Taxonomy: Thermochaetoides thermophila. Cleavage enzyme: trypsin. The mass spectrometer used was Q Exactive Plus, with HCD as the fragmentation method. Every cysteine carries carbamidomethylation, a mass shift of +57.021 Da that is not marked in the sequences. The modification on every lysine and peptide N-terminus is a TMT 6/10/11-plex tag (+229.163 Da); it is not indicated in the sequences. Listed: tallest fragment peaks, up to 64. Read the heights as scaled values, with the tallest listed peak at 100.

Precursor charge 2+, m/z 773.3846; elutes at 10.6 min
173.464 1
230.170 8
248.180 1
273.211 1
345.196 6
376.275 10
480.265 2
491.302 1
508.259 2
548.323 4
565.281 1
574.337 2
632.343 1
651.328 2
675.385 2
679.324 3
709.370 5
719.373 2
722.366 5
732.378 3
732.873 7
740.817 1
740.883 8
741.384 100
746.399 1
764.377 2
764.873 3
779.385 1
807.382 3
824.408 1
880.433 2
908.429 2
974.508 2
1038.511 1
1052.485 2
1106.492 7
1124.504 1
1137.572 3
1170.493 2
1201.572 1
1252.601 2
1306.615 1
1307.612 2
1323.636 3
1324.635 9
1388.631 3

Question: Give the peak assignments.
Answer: 376.275 -> y(1) +K, 491.302 -> y(2) +D, 1038.511 -> y(7), 1201.572 -> y(8) +Y, 345.196 -> b(1) +D, 508.259 -> b(2) +Y, 565.281 -> b(3) +G, 679.324 -> b(4) +N, 807.382 -> b(5) +Q, 908.429 -> b(6) +T, 1170.493 -> b(8) +M[Oxidation]D, 574.337 -> y(3)-CH4SO, 675.385 -> y(4)-CH4SO, 974.508 -> y(7)-CH4SO, 1137.572 -> y(8)-CH4SO, 1106.492 -> b(8)-CH4SO, 480.265 -> a(2), 651.328 -> a(4), 779.385 -> a(5), 880.433 -> a(6), 741.384 -> parent-CH4SO^2, 764.377 -> parent-H2O^2, 764.873 -> parent-NH3^2, 230.170 -> cleaved tag

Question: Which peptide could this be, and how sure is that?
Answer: DYGNQTM[Oxidation]DK
Reliability: near certain

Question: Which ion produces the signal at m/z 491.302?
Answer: For m/z 491.302, the assignment is y(2): the last 2 residues (DK), charge 1+.

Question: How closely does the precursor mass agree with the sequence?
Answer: Computed m/z 773.3846, giving 0.0 ppm error.

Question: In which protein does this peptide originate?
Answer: Chorismate synthase (CTHT_0015480, G0S202, Chaetomium thermophilum), residues 92 to 100.